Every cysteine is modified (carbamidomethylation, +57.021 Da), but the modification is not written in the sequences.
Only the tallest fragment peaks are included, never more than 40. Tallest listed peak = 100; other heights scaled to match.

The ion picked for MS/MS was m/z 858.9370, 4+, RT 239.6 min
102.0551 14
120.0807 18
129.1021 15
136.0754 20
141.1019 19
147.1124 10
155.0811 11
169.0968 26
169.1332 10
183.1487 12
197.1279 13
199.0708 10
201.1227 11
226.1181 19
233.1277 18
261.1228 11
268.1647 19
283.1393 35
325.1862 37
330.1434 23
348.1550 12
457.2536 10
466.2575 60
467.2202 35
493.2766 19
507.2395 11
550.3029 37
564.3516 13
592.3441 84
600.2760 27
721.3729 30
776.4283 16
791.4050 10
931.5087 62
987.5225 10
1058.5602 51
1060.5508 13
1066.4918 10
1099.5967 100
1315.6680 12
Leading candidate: PVAPQVPSPGGAPGQGPYPYSLSEPAPLTLDTSGK
Reliability: fairly high
Alternatives: none
Molecular formula: C155H238N38O50
Calculated monoisotopic mass: 3431.7249 Da
Precursor mass error: -1.7 ppm
Bonds covered: 13 of 34
Assignments:
* 102.06 = imm E
* 129.10 = y1-H2O
* 136.08 = imm Y
* 141.10 = int. AP-CO
* 147.11 = y1
* 155.08 = int. PG
* 169.10 = int. AP
* 169.13 = a2
* 197.13 = b2
* 201.12 = int. SL
* 226.12 = int. PQ
* 233.13 = int. PY-CO
* 261.12 = int. PY
* 268.16 = b3
* 283.14 = int. PGQ
* 325.19 = int. PQV
* 330.14 = int. PYS-H2O
* 348.16 = int. PYS
* 457.25 = y9-H2O^2
* 466.26 = y9^2
* 467.22 = int. PSPGGA
* 493.28 = b5
* 507.24 = y5
* 550.30 = y11^2
* 564.35 = a6
* 592.34 = b6
* 600.28 = int. PGQGPY
* 721.37 = y7
* 776.43 = b8
* 931.51 = y9
* 987.52 = b11
* 1058.56 = b12
* 1099.60 = y11
* 1315.67 = y13

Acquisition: Origin (species): Homo sapiens. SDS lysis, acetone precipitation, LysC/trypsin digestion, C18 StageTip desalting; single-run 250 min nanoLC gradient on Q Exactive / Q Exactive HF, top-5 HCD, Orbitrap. Experimental condition: material: cell line; strain: TYKNUCP. For digestion, trypsin was used. Fragmented using HCD.